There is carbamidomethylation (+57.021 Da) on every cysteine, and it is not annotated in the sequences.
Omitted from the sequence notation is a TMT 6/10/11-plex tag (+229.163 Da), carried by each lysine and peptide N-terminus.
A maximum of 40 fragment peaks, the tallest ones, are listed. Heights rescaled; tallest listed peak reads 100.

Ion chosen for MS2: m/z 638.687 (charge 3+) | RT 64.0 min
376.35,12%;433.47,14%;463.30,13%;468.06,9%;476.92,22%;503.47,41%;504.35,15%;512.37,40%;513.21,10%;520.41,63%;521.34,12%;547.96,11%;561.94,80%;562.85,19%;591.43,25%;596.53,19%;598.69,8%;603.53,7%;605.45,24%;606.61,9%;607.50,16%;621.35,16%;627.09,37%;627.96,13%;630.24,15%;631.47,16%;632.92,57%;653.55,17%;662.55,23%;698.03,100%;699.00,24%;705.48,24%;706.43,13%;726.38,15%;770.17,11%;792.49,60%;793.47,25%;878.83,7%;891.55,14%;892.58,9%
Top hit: SNSLPHSAVSNAGSK
Confidence in the match: 99%
Formula: C75[13C]8H138N22[15N]2O27
Theoretical neutral mass: 1913.0372 Da
Intensity explained: 78%
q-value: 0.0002
From protein: WD repeat-containing protein 20 (WDR20, Q8TBZ3)
Protein positions: 432-446
Organism: Homo sapiens
Observed mass: 1913.039 Da
Residues the ladder does not order: S1-L4, P5-H6
Peak labels: y1 at 376.35; y2 at 463.30; y3 at 520.41; y4 at 591.43; y5 at 705.48; y6 at 792.49; y7 at 891.55; b4 at 631.47; b6++ at 433.47; b7++ at 476.92; b8++ at 512.37; b9++ at 561.94; b10++ at 605.45; b11++ at 662.55; b12++ at 698.03; b13++ at 726.38; b14++ at 770.17; b8-H2O++ at 503.47; b10-H2O++ at 596.53; b11-H2O++ at 653.55; a4 at 603.53; precursor-H2O+++ at 632.92; y3 13C at 521.34; y5 13C at 706.43; y6 13C at 793.47; y7 13C at 892.58

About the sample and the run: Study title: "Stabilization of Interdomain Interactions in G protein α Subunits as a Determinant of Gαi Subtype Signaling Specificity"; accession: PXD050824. Sample species: Homo sapiens. The enzyme used for digestion was trypsin. MS2 spectra: CID, acquired on Orbitrap Fusion. The fragment scans are low resolution (about ±0.5 m/z).